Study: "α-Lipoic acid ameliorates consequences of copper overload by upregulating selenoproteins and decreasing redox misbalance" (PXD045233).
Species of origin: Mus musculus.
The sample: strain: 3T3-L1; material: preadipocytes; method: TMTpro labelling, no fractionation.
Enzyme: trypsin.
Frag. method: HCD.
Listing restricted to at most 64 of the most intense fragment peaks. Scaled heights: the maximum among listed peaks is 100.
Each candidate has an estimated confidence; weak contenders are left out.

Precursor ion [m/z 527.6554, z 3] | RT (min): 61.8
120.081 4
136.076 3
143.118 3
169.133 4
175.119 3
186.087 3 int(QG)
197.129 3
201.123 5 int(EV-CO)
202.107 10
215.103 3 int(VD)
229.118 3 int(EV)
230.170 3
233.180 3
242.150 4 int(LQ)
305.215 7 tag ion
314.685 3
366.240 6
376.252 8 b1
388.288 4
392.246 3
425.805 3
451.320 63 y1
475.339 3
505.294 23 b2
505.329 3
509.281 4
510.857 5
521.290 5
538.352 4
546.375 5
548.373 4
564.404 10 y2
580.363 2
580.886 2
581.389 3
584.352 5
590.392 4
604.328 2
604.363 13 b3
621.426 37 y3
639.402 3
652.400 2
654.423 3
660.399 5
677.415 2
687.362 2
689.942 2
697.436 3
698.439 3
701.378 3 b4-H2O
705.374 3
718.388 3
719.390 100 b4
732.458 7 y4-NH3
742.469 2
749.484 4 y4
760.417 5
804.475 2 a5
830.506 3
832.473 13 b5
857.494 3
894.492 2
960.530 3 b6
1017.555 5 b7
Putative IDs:
1) (tmtpro)-AEVDLQGIK(tmtpro) (confident, 99%)
Mods: a TMTpro tag on the N-terminus and a TMTpro tag on K9 | Matched intensity: 67% | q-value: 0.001 | From protein: Annexin A13 (Anxa13, Q99JG3) | Protein positions: 277-285 | Species: Mus musculus | Measured neutral mass: 1579.944 Da